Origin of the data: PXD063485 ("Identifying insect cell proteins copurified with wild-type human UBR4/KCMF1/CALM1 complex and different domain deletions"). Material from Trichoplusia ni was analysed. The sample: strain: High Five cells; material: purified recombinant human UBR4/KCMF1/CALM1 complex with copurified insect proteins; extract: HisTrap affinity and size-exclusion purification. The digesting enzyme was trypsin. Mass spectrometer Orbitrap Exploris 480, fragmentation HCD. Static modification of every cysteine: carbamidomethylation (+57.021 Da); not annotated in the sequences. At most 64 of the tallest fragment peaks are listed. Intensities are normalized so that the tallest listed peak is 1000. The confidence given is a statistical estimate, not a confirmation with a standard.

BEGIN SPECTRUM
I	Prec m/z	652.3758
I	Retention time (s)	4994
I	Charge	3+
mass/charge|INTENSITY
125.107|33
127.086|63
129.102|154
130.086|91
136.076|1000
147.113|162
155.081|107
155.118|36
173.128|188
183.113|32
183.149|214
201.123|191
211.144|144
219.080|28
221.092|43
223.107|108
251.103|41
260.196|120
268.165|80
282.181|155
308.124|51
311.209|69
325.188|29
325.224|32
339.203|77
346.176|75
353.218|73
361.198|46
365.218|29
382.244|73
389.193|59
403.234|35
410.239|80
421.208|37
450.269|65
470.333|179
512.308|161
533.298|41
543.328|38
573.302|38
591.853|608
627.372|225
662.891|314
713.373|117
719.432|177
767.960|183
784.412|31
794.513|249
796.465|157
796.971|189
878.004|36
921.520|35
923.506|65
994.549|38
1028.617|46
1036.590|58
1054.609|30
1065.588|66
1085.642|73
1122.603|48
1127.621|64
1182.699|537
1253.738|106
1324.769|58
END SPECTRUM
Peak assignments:
127.086  internal GP-CO
129.102  y1-H2O
130.086  y1-NH3
136.076  immonium Y
147.113  y1
155.081  internal GP
173.128  a2
183.113  b2-H2O
183.149  internal PL-CO
201.123  b2
211.144  internal PL
221.092  internal YG
223.107  internal SY-CO
251.103  internal SY
260.196  y2
268.165  internal GPL
282.181  internal PLA
308.124  internal SYG
325.188  internal PVQ
339.203  internal QPL
346.176  b3-H2O
353.218  internal PLAA
389.193  internal PGPH
421.208  b4
450.269  internal PLAAP
470.333  y4
543.328  y10 2+
591.853  y11 2+
627.372  y12 2+
662.891  y13 2+
719.432  y14 2+
767.960  y15 2+
794.513  y7
796.465  y16 2+
796.971  y16 2+ M+1
878.004  y17 2+
921.520  y18 2+
1028.617  y9
1085.642  y10
1182.699  y11
1253.738  y12
1324.769  y13
Peptide: LSYGPLAAPGPHPVQPLLK
Estimated probability: 99%
Modifications: none
Theoretical neutral mass: 1954.1040 Da
Backbone bonds with an ion: 14 of 18
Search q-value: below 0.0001
Neutral mass: 1954.106 Da